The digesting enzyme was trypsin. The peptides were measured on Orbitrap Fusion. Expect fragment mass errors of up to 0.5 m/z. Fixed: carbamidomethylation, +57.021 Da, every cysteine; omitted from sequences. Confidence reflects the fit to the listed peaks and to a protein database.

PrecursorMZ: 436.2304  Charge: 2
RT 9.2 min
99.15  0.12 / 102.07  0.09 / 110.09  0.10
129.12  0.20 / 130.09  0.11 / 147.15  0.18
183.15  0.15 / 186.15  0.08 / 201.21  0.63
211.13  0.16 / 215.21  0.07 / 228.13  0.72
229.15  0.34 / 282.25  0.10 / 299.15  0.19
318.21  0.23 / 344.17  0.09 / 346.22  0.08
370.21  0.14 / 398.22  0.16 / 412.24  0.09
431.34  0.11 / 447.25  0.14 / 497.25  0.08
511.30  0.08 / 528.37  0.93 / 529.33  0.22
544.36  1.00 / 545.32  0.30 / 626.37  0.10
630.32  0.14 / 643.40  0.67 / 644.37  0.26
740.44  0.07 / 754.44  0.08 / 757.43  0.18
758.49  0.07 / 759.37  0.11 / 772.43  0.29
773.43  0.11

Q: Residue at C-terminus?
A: K, that is, lysine.

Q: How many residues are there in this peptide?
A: Length: 8 residues.

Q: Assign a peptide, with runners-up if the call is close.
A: VEDPLGNK
P(correct): 99%

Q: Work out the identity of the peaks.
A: 147.15 y(1); 318.21 y(3); 431.34 y(4); 528.37 y(5); 643.40 y(6); 772.43 y(7); 344.17 b(3); 129.12 y(1)-H2O; 511.30 y(5)-NH3; 626.37 y(6)-NH3; 754.44 y(7)-H2O; 211.13 b(2)-H2O; 201.21 a(2); 529.33 y(5) M+1; 644.37 y(6) M+1; 773.43 y(7) M+1

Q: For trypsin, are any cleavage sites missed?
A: None present.